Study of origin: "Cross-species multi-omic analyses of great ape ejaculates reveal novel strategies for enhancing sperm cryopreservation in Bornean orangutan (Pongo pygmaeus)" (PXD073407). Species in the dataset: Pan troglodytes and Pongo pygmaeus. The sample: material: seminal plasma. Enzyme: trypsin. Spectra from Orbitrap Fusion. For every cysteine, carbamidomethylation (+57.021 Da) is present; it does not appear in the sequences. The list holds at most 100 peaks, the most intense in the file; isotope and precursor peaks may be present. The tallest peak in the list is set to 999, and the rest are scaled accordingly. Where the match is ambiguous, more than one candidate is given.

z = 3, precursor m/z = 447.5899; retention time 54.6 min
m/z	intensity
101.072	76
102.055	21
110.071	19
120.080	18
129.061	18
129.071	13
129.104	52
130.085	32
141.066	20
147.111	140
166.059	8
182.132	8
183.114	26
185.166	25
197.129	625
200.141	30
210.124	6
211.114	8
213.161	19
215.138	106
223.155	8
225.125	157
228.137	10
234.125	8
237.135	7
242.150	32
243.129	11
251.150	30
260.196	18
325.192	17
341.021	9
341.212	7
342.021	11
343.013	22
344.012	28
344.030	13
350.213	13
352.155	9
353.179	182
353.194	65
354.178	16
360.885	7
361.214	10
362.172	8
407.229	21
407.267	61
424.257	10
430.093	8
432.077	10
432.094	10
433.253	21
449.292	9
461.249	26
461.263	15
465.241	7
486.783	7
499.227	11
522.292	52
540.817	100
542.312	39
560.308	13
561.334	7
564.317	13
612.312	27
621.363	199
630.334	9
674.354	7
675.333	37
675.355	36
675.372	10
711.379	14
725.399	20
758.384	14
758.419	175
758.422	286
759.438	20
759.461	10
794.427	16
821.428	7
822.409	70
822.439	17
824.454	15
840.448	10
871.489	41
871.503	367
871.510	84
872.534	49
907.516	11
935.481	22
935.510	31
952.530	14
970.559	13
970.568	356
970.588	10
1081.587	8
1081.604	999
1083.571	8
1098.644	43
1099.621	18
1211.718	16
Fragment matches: 1081.604 is y9-NH3, 871.503 is y7, 970.568 is y8, 621.363 is y5, 353.179 is b3-H2O, 758.419 is y6, 225.125 is b2-H2O, 147.111 is y1, 215.138 is a2, 540.817 is y9-H2O^2+, 101.072 is imm Q, 407.267 is y3, 522.292 is y4, 1098.644 is y9, 130.085 is y1-NH3, 242.150 is int LQ, 251.150 is int LH, 185.166 is int VL-CO, 102.055 is a1, 213.161 is int VL, 110.071 is imm H, 260.196 is y2, 120.080 is imm F, 354.178 is b3-H2O M+1, 1211.718 is y10, 499.227 is int HVDF, 1081.587 is b9, 223.155 is int LH-CO, 362.172 is int VDF, 237.135 is int HV
Putative peptide: ELQVLHVDFLK (99%)
Precursor error: -1.6 ppm; Bonds covered: 10 of 10; Measured neutral mass: 1339.748 Da